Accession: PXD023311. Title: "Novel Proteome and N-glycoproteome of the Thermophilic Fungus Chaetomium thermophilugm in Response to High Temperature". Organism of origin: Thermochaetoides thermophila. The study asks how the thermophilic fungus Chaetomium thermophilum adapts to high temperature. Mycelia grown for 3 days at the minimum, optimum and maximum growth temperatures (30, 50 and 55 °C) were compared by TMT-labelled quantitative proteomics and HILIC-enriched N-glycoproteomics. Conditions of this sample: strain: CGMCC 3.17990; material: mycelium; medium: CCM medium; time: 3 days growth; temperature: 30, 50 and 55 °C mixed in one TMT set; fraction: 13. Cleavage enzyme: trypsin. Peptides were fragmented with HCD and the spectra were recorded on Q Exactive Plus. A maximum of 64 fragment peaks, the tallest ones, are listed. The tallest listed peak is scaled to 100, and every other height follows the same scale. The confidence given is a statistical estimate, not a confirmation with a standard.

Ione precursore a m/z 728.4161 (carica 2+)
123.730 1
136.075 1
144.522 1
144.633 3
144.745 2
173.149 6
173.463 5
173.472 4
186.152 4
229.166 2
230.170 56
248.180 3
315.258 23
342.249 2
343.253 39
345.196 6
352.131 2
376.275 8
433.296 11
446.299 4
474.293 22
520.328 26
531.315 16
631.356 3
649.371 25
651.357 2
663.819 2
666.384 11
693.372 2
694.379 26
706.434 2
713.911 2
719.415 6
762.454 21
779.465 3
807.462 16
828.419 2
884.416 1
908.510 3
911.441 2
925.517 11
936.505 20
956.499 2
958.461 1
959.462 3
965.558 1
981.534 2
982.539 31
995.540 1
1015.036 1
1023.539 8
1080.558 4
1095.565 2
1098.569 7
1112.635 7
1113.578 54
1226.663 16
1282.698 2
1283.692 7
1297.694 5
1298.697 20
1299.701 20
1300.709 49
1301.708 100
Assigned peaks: 376.275 y1 +K(tmt) | 433.296 y2 +G | 520.328 y3 +S | 649.371 y4 +E | 762.454 y5 +I | 925.517 y6 +Y | 982.539 y7 +G | 1113.578 y8 +M | 343.253 b1 +(tmt)-I | 474.293 b2 +M | 531.315 b3 +G | 694.379 b4 +Y | 807.462 b5 +I | 936.505 b6 +E | 1023.539 b7 +S | 1080.558 b8 +G | 631.356 y4-H2O | 1095.565 y8-H2O | 315.258 a1 | 446.299 a2 | 666.384 a4 | 779.465 a5 | 908.510 a6 | 995.540 a7 | 719.415 parent-H2O²⁺ | 352.131 int. MGY | 136.075 imm. Y | 230.170 cleaved tag
Call: (tmt)-IMGYIESGK(tmt)
Estimated probability: 99%
Backbone bonds with an ion: 8 of 8
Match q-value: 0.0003
Source protein: aldehyde dehydrogenase (NAD(+)) (CTHT_0006570, G0RYG1)
Protein positions: 443-451
Order not shown by the fragments: none